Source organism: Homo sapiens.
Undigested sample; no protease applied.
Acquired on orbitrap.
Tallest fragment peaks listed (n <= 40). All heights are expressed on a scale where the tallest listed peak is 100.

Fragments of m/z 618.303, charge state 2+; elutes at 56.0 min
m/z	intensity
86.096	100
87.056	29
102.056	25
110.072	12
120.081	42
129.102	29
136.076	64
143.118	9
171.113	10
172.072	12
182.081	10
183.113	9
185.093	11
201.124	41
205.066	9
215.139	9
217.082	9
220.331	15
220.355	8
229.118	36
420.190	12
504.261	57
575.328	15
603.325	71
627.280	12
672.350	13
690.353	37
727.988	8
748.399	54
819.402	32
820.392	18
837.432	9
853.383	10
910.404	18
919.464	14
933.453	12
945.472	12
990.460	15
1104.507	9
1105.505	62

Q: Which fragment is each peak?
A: [(504.261, "b4+"), (603.325, "b5+"), (690.353, "b6+"), (819.402, "b7+"), (933.453, "b8+"), (990.460, "b9+"), (1104.507, "b10+"), (229.118, "y2-NH3+"), (672.350, "b6-H2O+"), (575.328, "a5+"), (172.072, "internal-NG"), (217.082, "internal-SE"), (86.096, "L/I immonium"), (87.056, "N immonium"), (102.056, "E immonium"), (120.081, "F immonium")]

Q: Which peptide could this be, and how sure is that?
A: RAFEVSENGNL (prob. 99%)

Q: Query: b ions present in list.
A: b4, b5, b6, b7, b8, b9 and b10.

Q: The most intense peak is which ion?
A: m/z 86.096 is labelled L/I immonium, which refers to the immonium ion of leucine or isoleucine.

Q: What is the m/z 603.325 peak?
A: Identity of m/z 603.325: b5+ - the first 5 residues (RAFEV), charge 1+.

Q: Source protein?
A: Fatty acid synthase (FASN, P49327), residues 942 to 952.